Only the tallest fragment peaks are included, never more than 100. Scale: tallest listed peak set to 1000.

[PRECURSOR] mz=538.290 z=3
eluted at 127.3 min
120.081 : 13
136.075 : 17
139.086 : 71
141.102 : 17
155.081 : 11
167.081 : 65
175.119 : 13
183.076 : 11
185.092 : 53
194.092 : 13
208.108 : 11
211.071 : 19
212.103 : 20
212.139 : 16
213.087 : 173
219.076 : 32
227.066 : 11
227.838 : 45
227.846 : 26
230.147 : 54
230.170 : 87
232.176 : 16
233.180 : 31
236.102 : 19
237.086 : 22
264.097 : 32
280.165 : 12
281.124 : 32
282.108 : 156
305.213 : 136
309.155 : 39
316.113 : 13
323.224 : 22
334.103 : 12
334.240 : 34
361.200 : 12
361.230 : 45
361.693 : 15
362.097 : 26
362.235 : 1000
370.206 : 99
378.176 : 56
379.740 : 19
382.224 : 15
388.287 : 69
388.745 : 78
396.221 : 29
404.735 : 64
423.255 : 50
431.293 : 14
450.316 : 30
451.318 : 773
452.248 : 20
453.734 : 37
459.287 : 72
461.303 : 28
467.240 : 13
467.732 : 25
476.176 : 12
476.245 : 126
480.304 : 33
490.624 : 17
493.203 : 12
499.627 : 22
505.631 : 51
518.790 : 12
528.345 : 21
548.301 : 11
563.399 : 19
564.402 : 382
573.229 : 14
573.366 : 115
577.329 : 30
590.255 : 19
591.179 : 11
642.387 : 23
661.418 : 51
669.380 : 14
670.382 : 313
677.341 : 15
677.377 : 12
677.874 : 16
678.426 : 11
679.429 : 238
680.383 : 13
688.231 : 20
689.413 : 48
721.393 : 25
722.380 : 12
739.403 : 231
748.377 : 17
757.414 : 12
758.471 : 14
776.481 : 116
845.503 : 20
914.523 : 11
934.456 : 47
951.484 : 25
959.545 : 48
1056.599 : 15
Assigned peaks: 185.092: internal PD-CO, 212.103: internal PN, 213.087: internal PD, 305.213: intact tag, 309.155: internal PPN, 334.240: a1+, 362.235: b1+, 379.740: y4-H2O++, 388.745: y4++, 423.255: y5-H3PO4++, 431.293: a2+, 451.318: y1+, 459.287: b2+, 505.631: prec-H3PO4+++, 528.345: a3+, 564.402: y2+, 577.329: y8-H3PO4++, 591.179: internal PNS[Phospho]PD, 642.387: a4+, 661.418: y3-H2O+, 670.382: b4+, 679.429: y3+, 688.231: internal PPNS[Phospho]PD, 739.403: b5-H3PO4+, 758.471: y4-H2O+, 776.481: y4+, 845.503: y5-H3PO4+, 951.484: b7-H3PO4+, 959.545: y6-H3PO4+, 1056.599: y7-H3PO4+
Potential peptides:
  [TMTpro]-GPPNS[Phospho]PDLK[TMTpro]	99%
Chemical formula: C56[13C]14H116N13[15N]4O23P | Calculated monoisotopic mass: 1611.8519 Da | Share of listed intensity explained: 65% | Bond coverage: 7 of 8 | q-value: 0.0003 | From protein: Rho guanine nucleotide exchange factor 18 (ARHGEF18, Q6ZSZ5) | Location: 944-952 | Observed mass: 1611.848 Da | Stretches of unproven order: P3-N4

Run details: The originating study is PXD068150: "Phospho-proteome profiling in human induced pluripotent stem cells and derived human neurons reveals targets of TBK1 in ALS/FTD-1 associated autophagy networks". Taxon: Homo sapiens. Experimental condition: method: TMTpro 18-plex, Orbitrap HCD MS2. Digestion protease: trypsin. Precursor fragmentation: HCD.